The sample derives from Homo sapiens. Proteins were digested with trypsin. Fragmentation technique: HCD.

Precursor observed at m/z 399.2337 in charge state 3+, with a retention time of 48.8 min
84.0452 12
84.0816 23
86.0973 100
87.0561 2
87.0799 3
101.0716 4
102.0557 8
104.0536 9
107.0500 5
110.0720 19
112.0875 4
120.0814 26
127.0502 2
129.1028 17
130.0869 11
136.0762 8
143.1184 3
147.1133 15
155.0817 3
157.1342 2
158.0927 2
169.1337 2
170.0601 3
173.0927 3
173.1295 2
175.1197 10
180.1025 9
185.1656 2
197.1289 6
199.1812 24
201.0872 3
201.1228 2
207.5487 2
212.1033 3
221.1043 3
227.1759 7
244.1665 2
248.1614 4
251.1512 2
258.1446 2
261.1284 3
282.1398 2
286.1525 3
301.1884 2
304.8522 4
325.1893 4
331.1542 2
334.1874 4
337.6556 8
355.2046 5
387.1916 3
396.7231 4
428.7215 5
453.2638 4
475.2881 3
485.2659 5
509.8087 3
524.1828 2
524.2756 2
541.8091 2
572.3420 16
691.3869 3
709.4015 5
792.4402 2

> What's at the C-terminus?
The residue is lysine (K).

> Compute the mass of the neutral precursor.
The calculation (m/z − 1.00728) × 3 returns 1194.679 Da.

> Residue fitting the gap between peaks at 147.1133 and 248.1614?
A difference of 101.0481 is observed; it matches threonine (T), residue mass 101.0477.

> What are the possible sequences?
LLLM[Oxidation]HPNLTK
Estimated probability: 99%
Competing matches: none

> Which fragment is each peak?
- y1, 147.1133
- y2, 248.1614
- y4, 475.2881
- y5, 572.3420
- y6, 709.4015
- y6++, 355.2046
- y7++, 428.7215
- y7+++, 286.1525
- y8++, 485.2659
- y9++, 541.8091
- b2, 227.1759
- y1-H2O, 129.1028
- y1-NH3, 130.0869
- y6-H2O, 691.3869
- y7-CH4SO, 792.4402
- y7-CH4SO++, 396.7231
- y8-CH4SO++, 453.2638
- y9-CH4SO++, 509.8087
- a2, 199.1812
- int. PN, 212.1033
- int. LM[Oxidation], 261.1284
- int. PNL, 325.1893
- immonium K-NH3, 84.0816
- immonium L/I, 86.0973
- immonium N, 87.0561
- immonium M, 104.0536
- immonium H, 110.0720